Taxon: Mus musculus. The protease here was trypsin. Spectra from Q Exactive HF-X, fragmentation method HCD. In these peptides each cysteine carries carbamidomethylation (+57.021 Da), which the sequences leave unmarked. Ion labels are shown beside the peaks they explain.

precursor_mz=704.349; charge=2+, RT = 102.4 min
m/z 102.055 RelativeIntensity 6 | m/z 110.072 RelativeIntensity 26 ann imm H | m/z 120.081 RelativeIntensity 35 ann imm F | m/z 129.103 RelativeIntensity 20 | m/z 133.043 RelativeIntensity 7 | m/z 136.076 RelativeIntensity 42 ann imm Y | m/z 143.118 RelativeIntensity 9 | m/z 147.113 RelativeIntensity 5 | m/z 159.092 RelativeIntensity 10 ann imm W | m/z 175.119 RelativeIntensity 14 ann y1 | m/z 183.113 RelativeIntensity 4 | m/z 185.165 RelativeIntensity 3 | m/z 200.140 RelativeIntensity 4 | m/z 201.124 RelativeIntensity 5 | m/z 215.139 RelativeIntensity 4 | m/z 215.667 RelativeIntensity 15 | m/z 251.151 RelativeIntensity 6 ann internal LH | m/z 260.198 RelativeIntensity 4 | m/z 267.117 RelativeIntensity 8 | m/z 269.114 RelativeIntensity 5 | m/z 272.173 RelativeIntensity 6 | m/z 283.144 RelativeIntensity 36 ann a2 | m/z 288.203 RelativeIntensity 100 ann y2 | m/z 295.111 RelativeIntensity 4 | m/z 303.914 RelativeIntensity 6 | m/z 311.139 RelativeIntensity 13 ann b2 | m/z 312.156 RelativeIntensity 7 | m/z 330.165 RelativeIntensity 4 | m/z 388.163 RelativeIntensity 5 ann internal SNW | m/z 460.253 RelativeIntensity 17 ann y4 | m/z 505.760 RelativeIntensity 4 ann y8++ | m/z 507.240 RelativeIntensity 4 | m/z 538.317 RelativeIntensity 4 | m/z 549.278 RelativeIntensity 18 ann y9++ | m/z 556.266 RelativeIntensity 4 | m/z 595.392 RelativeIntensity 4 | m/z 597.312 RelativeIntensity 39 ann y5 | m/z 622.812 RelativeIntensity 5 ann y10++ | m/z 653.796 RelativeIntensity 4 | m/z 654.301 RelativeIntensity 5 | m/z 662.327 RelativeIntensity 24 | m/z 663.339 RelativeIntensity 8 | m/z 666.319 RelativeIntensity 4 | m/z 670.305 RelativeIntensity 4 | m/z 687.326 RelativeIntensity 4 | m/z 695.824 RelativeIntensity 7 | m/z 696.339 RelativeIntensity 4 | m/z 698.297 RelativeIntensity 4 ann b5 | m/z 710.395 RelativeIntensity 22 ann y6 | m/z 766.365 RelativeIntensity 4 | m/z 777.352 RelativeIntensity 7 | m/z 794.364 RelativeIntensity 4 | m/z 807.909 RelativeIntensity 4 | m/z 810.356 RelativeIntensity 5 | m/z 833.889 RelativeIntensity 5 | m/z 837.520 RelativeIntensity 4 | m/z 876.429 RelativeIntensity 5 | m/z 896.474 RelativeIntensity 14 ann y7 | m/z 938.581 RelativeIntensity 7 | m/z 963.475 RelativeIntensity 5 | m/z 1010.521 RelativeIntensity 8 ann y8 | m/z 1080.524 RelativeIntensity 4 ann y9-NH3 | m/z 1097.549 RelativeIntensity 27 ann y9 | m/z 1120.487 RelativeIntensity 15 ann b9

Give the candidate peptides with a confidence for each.
YFSNWLHGDIR (confidence 99%)

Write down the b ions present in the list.
b2, b5 and b9.